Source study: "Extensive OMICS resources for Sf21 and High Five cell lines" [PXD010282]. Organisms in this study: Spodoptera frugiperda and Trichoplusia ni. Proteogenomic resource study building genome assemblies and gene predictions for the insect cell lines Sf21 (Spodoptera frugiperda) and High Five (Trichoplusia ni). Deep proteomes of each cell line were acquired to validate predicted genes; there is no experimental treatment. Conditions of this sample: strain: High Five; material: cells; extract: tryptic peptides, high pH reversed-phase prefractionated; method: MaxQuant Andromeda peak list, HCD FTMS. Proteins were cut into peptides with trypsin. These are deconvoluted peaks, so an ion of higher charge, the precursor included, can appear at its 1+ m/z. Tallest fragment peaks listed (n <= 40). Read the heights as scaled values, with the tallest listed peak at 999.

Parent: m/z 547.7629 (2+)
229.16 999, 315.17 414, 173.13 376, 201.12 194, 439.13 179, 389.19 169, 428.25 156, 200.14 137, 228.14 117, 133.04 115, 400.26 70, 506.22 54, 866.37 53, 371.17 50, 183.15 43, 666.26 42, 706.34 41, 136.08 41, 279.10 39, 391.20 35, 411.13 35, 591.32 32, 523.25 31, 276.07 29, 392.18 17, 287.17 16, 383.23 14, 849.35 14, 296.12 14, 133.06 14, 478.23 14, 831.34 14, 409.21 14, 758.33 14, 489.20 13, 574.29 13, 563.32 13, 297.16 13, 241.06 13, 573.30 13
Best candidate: SLNIYDC(cam)PL
Confidence: 99%
Alternative assignments: none
Calculated monoisotopic mass: 1093.5114 Da
Mass error: -0.1 ppm
Share of listed intensity explained: 93%
Backbone bonds with an ion: 6 of 8
Observed mass: 1093.511 Da
Order not fixed by the main ion series: S1-L2, P8-L9
Assignments: 133.04 imm(C(cam)); 136.08 imm(Y); 173.13 a2; 200.14 internal-LN-CO; 201.12 b2; 228.14 internal-LN; 229.16 y2; 276.07 internal-DC(cam); 279.10 internal-YD; 287.17 a3; 297.16 b3-H2O; 315.17 b3; 371.17 y3-H2O; 389.19 y3; 391.20 internal-NIY; 392.18 internal-IYD; 400.26 a4; 428.25 b4; 439.13 internal-YDC(cam); 506.22 internal-NIYD; 563.32 a5; 573.30 b5-H2O; 574.29 b5-NH3; 591.32 b5; 706.34 b6; 849.35 b7-NH3; 866.37 b7